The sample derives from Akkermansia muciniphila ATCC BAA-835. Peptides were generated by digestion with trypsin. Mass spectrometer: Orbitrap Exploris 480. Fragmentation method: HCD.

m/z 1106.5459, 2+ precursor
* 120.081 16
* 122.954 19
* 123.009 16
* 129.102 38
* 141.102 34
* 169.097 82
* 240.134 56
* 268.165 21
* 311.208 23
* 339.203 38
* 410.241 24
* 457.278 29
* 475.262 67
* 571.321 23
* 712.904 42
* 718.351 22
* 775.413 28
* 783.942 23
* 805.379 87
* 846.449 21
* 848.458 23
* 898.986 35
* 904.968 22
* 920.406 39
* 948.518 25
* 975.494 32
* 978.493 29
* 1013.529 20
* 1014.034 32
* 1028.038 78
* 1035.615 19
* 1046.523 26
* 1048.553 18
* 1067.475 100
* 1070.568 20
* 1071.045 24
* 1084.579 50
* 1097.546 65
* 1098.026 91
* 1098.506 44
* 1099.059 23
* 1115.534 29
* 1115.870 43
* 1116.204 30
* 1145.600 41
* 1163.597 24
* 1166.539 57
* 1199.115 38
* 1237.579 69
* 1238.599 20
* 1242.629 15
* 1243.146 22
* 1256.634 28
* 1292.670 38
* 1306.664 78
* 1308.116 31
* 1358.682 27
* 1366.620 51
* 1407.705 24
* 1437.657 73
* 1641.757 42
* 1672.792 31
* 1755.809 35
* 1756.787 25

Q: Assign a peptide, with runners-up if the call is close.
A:
1. AKGTVNGFAEAVFDSGADAAASR (confidence 90%)

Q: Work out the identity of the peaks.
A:
y11	1067.475
parent-17(2+)	1098.026
y9	805.379
y15	1437.657
y13	1237.579
y5	475.262
parent-18(2+)	1097.546
y12	1166.539
b3-17	240.134
y14	1366.620
y17	1641.757
b12	1145.600
y10	920.406
b13	1292.670
y18	1755.809
b10	975.494
b5	457.278
b8	775.413
b11	1046.523
b14	1407.705
b6	571.321
y8	718.351
b9	846.449
Imm-F	120.081